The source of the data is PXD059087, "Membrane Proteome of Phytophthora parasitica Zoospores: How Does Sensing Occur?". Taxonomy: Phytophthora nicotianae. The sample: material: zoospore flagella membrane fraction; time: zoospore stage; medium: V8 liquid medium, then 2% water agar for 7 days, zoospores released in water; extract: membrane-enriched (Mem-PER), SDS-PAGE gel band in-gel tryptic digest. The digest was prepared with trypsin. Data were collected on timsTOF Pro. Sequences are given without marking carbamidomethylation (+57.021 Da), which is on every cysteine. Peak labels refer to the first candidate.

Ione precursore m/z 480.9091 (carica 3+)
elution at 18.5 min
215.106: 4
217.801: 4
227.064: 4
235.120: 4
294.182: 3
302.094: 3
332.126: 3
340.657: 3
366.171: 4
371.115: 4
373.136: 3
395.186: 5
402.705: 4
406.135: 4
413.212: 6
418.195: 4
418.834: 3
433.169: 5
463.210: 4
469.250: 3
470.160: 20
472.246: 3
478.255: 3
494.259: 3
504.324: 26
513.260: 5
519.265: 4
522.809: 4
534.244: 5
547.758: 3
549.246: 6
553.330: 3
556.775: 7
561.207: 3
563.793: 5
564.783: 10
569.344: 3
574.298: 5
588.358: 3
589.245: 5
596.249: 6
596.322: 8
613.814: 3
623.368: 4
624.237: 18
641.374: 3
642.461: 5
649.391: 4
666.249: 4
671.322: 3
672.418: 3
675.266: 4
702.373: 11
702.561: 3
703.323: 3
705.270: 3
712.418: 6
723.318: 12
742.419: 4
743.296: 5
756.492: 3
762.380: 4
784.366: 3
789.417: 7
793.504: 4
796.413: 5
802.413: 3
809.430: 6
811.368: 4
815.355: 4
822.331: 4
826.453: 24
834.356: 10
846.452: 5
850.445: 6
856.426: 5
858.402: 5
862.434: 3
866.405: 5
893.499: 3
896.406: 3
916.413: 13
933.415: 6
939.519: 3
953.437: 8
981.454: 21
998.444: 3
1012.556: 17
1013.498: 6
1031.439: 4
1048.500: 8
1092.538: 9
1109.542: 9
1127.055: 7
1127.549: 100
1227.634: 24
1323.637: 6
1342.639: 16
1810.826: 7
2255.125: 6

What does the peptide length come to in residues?
The peptide has 13 residues.

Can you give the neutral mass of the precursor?
1439.705 Da, where the mass equals 3 times (m/z − 1.00728).

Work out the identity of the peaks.
1127.549 y10, 504.324 y4, 826.453 y7, 1109.542 y10-H2O, 1323.637 y12-H2O, 712.418 y6, 809.430 y7-NH3, 215.106 b2, 294.182 y2, 478.255 y8++, 613.814 y11++, 469.250 y8-H2O++, 671.322 y12++, 641.374 y5

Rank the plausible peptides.
VDVN(deam)GENAHPLFK
Conf.: 0.90
Alternatives: none

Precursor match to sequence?
Calculated m/z: 480.9088; error: +0.7 ppm.

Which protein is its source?
Glutathione peroxidase (L916_11927, W2IPH9), residues 145 to 157 (not unique: other genes encoding it, 3).